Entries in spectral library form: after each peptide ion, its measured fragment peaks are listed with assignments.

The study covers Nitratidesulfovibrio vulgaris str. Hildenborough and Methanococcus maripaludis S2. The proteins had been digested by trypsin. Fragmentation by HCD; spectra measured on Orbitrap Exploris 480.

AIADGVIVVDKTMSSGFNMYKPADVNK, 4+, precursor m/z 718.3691
120.0810 = 13.9 "F immonium",
129.1025 = 25.4 "y1-H2O",
147.1131 = 7.7 "y1",
157.1338 = 100.0 "a2",
185.1290 = 35.9 "b2",
185.1629 = 7.3,
213.1603 = 7.7 "int(VI)",
244.0938 = 11.1 "int(ADG)",
244.1297 = 5.9 "y2-NH3",
261.1563 = 9.7 "y2",
272.1250 = 8.2 "int(DGV)",
297.1564 = 8.5,
315.1673 = 12.5,
343.1608 = 18.0 "int(ADGV)",
344.2023 = 6.5,
360.2249 = 9.8 "y3",
456.2455 = 8.4,
555.3137 = 6.7,
643.3430 = 32.2 "y6",
766.9010 = 5.8,
771.4384 = 10.3 "y7",
782.0668 = 5.8 "y21 3+",
782.3984 = 11.0 "y21 3+ iso1",
834.0986 = 5.8 "y23 3+",
840.4362 = 21.2,
882.1454 = 7.3,
895.4224 = 6.1 "y16 2+",
896.1196 = 15.2 "y25 3+",
896.4518 = 34.7 "y25 3+ iso1",
896.9744 = 6.7,
897.4684 = 15.1,
934.5016 = 9.4 "y8",
953.5195 = 9.7,
959.9720 = 6.6 "b19-H2O 2+",
1016.9817 = 7.9 "y18 2+",
1017.4761 = 11.4 "y18 2+ iso1",
1066.5254 = 15.4,
1116.0541 = 12.1 "y20 2+",
1164.5704 = 6.2,
1172.5908 = 9.3 "y21 2+"
Chance of being right: 99%

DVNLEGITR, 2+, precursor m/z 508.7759
110.0717 = 48.4,
120.0810 = 12.6,
129.1028 = 54.5,
157.0976 = 7.9,
175.1195 = 18.7 "y1",
187.1085 = 100.0 "a2",
195.0886 = 23.4,
199.1814 = 41.6,
200.1403 = 15.5 "int(NL-CO)",
207.1136 = 23.0,
215.1034 = 28.0 "b2",
227.1761 = 29.8,
228.1348 = 9.4 "int(NL)",
232.1414 = 17.4,
235.1082 = 8.7,
294.1829 = 13.0,
303.1792 = 23.2,
308.1734 = 7.8,
329.1472 = 28.9 "b3",
341.1924 = 8.0,
347.1691 = 7.6,
395.2280 = 9.5,
446.2743 = 53.4 "y4",
499.7743 = 7.9 "precursor-H2O 2+",
519.2543 = 12.1,
520.2582 = 12.4,
545.2834 = 12.9,
575.3171 = 78.5 "y5",
654.3309 = 10.0,
675.3462 = 27.9,
676.3479 = 47.4,
688.4008 = 39.8 "y6",
708.3716 = 15.1,
785.4180 = 22.6 "y7-NH3",
788.4299 = 23.0,
789.4313 = 64.5,
802.4459 = 80.6 "y7",
821.4561 = 10.2,
878.4754 = 25.1,
912.4883 = 8.6
Chance of being right: 99%